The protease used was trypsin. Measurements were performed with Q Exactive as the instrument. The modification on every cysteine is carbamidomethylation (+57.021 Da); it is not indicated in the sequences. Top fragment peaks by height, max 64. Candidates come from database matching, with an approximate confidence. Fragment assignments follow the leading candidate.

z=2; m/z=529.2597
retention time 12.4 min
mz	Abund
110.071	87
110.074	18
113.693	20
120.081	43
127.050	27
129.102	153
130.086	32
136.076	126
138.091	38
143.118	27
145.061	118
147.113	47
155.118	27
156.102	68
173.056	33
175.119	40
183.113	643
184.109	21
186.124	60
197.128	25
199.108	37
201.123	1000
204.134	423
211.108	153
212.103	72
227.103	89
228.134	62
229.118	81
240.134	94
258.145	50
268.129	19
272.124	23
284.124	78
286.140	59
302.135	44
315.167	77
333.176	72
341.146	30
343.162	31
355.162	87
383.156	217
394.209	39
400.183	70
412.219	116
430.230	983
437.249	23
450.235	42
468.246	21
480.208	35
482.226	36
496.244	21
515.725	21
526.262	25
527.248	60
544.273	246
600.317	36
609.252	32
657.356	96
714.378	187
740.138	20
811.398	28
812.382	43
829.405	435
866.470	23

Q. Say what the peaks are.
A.
147.113: y1
204.134: y2
333.176: y3
430.230: y4
544.273: y5
657.356: y6
714.378: y7
829.405: y8
229.118: b2
129.102: y1-18
130.086: y1-17
186.124: y2-18
315.167: y3-18
412.219: y4-18
526.262: y5-18
527.248: y5-17
811.398: y8-18
812.382: y8-17
211.108: b2-18
383.156: b4-18
496.244: b5-18
201.123: a2
145.061: internal-DG-28
173.056: internal-DG
184.109: internal-NP-28
199.108: internal-PE-28
212.103: internal-NP
227.103: internal-PE
228.134: internal-LN
272.124: internal-VDG
284.124: internal-PEG
286.140: internal-DGL
341.146: internal-NPE
400.183: internal-DGLN

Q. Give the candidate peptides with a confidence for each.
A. EVDGLNPEGK, firm, 99%

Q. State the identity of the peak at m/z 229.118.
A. mz=229.118; ion=b2; description=the first 2 residues (EV), charge 1+

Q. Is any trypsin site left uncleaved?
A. No missed cleavages.

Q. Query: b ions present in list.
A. b2.